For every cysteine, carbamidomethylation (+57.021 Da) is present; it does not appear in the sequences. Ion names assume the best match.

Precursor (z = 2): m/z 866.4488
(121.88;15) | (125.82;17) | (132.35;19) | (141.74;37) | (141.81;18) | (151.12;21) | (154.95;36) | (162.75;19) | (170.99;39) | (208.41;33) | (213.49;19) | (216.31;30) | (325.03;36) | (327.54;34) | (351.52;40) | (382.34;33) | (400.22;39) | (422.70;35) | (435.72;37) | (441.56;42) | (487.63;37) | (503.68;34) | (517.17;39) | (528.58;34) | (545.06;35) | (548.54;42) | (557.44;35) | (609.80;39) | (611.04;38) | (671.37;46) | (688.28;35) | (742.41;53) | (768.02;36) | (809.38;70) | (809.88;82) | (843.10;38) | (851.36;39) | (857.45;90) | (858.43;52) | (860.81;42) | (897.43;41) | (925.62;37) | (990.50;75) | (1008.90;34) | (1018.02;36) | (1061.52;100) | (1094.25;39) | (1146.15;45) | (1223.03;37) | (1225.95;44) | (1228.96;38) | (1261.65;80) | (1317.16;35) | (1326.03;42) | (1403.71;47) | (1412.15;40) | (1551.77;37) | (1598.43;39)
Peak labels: {"b(4)": 400.22, "b(7)": 671.37, "b(8)": 742.41, "prec-H2O 2+": 857.45, "y(11)": 1061.52, "y(15)": 1403.71}
Rank 1: KAEAASLAATNAAENATK, 90%
Modified residues: none | Chemical formula: C71H122N22O28 | Share of listed intensity explained: 16% | Source protein: Methyl-accepting transducer domain-containing protein (cbdbA727, A0A916NZ72) | Protein positions: 244-261 | Measured neutral mass: 1730.883 Da

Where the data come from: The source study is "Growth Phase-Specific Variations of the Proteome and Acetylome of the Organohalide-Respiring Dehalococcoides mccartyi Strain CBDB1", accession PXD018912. The sample under study is from Dehalococcoides mccartyi CBDB1. Conditions of this sample: strain: CBDB1; material: cells; medium: carbonate-buffered synthetic medium with acetate, hydrogen and 1,2,3-trichlorobenzene. The sample was digested using trypsin.